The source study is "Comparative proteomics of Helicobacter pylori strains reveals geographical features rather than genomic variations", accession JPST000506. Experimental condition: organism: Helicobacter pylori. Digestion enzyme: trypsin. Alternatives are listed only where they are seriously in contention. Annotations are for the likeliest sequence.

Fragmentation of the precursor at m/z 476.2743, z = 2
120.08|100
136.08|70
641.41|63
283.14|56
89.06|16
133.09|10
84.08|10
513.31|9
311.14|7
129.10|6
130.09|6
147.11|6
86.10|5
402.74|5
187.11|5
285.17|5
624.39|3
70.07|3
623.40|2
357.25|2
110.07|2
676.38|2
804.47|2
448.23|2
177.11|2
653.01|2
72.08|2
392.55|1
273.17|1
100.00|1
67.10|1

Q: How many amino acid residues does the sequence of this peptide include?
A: 8 amino acid residues.

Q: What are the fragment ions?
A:
147.11  y1+ +K
357.25  y3+ +PL
641.41  y6+ +GAR
804.47  y7+ +Y
402.74  y7++
311.14  b2+ +FY
129.10  y1-H2O+
130.09  y1-NH3+
624.39  y6-NH3+
283.14  a2+
285.17  internal GAR
448.23  internal YGAR
70.07  Imm-P
84.08  Imm-K-NH3
86.10  Imm-L/I
120.08  Imm-F
136.08  Imm-Y

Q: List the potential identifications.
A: {"FYGARPLK": 0.95}

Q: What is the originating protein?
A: Chaperone protein ClpB (clpB, P71404, Helicobacter pylori), residues 809 to 816.